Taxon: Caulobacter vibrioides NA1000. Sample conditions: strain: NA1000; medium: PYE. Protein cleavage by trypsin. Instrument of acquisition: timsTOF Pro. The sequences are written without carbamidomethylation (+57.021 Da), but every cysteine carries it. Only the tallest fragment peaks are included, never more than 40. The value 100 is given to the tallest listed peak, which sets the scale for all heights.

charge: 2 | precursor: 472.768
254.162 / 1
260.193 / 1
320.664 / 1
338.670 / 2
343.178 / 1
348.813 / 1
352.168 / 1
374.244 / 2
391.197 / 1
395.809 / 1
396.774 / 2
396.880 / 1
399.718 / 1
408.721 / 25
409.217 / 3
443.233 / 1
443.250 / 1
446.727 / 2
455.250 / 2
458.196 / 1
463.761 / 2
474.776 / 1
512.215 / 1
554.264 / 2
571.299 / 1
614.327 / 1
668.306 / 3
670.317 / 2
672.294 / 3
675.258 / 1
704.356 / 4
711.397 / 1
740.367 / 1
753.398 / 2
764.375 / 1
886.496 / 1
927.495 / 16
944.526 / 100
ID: RREENLK (high, 90%)
PTMs: none
Chemical formula: C38H69N15O13
Theoretical neutral mass: 943.5199 Da
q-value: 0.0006
Neutral mass: 943.521 Da
What each peak is: b5 2+ = 343.18, y3 = 374.24, b6 2+ = 399.72, precursor-H2O 2+ = 463.76, b4 = 571.30, y5-H2O = 614.33